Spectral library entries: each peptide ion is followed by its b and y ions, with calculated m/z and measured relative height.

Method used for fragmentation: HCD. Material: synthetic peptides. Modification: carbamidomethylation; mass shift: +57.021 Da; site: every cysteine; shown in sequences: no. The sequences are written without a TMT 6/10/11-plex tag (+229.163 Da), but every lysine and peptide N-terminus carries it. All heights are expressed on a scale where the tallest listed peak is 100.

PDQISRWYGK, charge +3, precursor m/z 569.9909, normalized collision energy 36
- 376.276	40 y1
- 433.297	30 y2
- 442.250	30 b2
- 463.766	17 b6^2
- 513.290	2 y6^2
- 569.832	100 y7^2
- 596.361	23 y3
- 633.861	42 y8^2
- 638.338	3 b8^2
- 683.393	11 b4
- 691.375	4 y9^2
- 770.425	5 b5
- 782.440	21 y4
- 926.526	2 b6

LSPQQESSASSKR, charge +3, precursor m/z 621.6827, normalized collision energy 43
- 175.119	38 y1
- 266.692	3 y2^2
- 310.208	3 y3^2
- 343.254	53 b1
- 353.724	4 y4^2
- 389.243	7 y5^2
- 430.286	100 b2
- 432.759	5 y6^2
- 476.275	33 y7^2
- 527.339	2 b3
- 540.796	4 y8^2
- 604.825	8 y9^2
- 619.409	3 y3
- 655.398	38 b4
- 668.855	9 y10^2
- 706.441	6 y4
- 717.381	51 y11^2
- 760.897	35 y12^2
- 777.478	6 y5
- 783.456	11 b5
- 844.965	14 b12^2
- 864.510	9 y6
- 912.499	7 b6
- 951.542	15 y7
- 999.531	2 b7
- 1080.585	10 y8
- 1086.563	2 b8
- 1208.643	6 y9
- 1336.702	2 y10
- 1433.755	2 y11

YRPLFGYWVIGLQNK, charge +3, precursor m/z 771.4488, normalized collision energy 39
- 275.171	3 b2^2
- 309.692	4 y3^2
- 376.276	63 y1
- 393.234	3 b1
- 482.284	8 b6^2
- 490.319	63 y2
- 549.335	8 b2
- 563.816	48 b7^2
- 618.377	46 y3
- 656.856	100 b8^2
- 706.390	62 b9^2
- 731.461	21 y4
- 762.932	16 b10^2
- 788.483	78 y5
- 791.443	29 b11^2
- 847.985	3 b12^2
- 901.567	34 y6
- 963.561	5 b6
- 1000.635	4 y7
- 1126.625	16 b7
- 1312.704	12 b8
- 1411.772	4 b9

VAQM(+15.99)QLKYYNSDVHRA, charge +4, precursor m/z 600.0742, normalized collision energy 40
- 192.111	6 y3^2
- 241.645	5 y4^2
- 246.156	11 y2
- 329.239	32 b1
- 342.675	2 y6^2
- 383.215	24 y3
- 400.276	63 b2
- 482.283	50 y4
- 528.334	100 b3
- 597.310	13 y5
- 637.389	20 b7^2
- 675.370	16 b4
- 684.342	22 y6
- 718.920	2 b8^2
- 741.389	21 y10^2
- 797.931	10 y11^2
- 798.385	33 y7
- 803.428	10 b5
- 861.960	4 y12^2
- 961.449	11 y8
- 1124.512	7 y9

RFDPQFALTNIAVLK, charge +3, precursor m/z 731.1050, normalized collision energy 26
- 324.687	65 b3^2
- 376.276	43 y1
- 437.243	3 b5^2
- 489.360	58 y2
- 546.295	16 b7^2
- 588.428	47 y3
- 602.837	28 b8^2
- 648.367	29 b3
- 653.361	30 b9^2
- 659.465	100 y4
- 710.383	79 b10^2
- 766.925	99 b11^2
- 772.474	11 y12^2
- 772.549	9 y5
- 802.443	76 b12^2
- 851.978	51 b13^2
- 886.592	12 y6
- 908.520	15 b14^2
- 987.640	10 y7
- 1543.941	4 y12

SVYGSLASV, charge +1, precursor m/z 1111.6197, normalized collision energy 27
- 317.202	12 b1
- 416.271	38 b2
- 579.334	41 b3
- 636.355	22 b4
- 696.356	5 y7
- 723.387	47 b5
- 795.425	3 y8
- 836.472	75 b6
- 907.509	100 b7
- 994.541	48 b8

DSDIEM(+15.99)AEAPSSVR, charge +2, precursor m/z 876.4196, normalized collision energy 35
- 175.119	35 y1
- 274.187	6 y2
- 345.197	37 b1
- 361.219	5 y3
- 432.229	10 b2
- 448.251	2 y4
- 545.304	22 y5
- 547.256	100 b3
- 616.341	57 y6
- 660.340	24 b4
- 745.384	10 y7
- 789.383	34 b5
- 816.421	17 y8
- 936.418	4 b6
- 963.456	2 y9
- 1007.455	2 b7
- 1092.499	2 y10
- 1136.498	6 b8
- 1205.583	3 y11
- 1207.535	5 b9
- 1407.642	1 y13

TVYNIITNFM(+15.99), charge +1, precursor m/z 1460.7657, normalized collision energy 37
- 313.122	2 y2
- 331.218	23 b1
- 430.286	27 b2
- 593.350	30 b3
- 707.393	100 b4
- 820.477	48 b5
- 933.561	19 b6
- 1034.608	9 b7
- 1148.651	4 b8

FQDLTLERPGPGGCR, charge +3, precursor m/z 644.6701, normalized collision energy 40
- 175.119	36 y1
- 273.626	7 y5^2
- 335.150	3 y2
- 350.663	6 y7^2
- 377.239	21 b1
- 392.171	3 y3
- 428.714	16 y8^2
- 449.193	6 y4
- 493.235	3 y9^2
- 505.297	16 b2
- 546.245	17 y5
- 549.777	3 y10^2
- 600.301	4 y11^2
- 603.267	20 y6
- 616.845	10 b8^2
- 620.324	89 b3
- 656.843	47 y12^2
- 693.883	5 b10^2
- 700.320	100 y7
- 714.357	6 y13^2
- 733.408	28 b4
- 770.920	4 b12^2
- 778.386	8 y14^2
- 799.430	5 b13^2
- 834.456	36 b5
- 947.540	11 b6
- 1076.583	11 b7

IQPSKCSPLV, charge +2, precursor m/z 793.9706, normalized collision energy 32
- 231.170	6 y2
- 328.223	17 y3
- 343.254	66 b1
- 471.313	89 b2
- 506.831	14 b5^2
- 558.818	4 y8^2
- 586.847	30 b6^2
- 630.363	82 b7^2
- 655.398	4 b4
- 678.889	7 b8^2
- 735.431	100 b9^2
- 932.544	6 y6
- 1019.576	7 y7
- 1116.628	71 y8
- 1244.687	31 y9
- 1259.718	9 b7

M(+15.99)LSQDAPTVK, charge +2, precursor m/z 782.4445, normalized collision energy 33
- 376.276	62 y1
- 377.206	30 b1
- 475.344	15 y2
- 490.290	12 b2
- 576.392	5 y3
- 577.322	9 b3
- 673.445	74 y4
- 705.380	7 b4
- 744.482	100 y5
- 820.407	47 b5
- 859.509	16 y6
- 891.444	18 b6
- 987.567	13 y7
- 1074.599	23 y8
- 1089.545	5 b8
- 1187.683	16 y9

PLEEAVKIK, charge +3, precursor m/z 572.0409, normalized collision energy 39
- 376.276	100 y1
- 423.812	22 y3^2
- 440.307	28 b2
- 473.347	25 y4^2
- 489.360	49 y2
- 508.865	52 y5^2
- 569.350	42 b3
- 573.387	46 y6^2
- 613.381	46 b7^2
- 637.908	46 y7^2
- 669.924	27 b8^2
- 694.450	30 y8^2
- 698.392	33 b4
- 769.429	32 b5
- 846.618	24 y3
- 868.498	23 b6
- 945.686	7 y4
- 1016.723	14 y5
- 1145.766	8 y6
- 1274.808	8 y7
- 1387.892	6 y8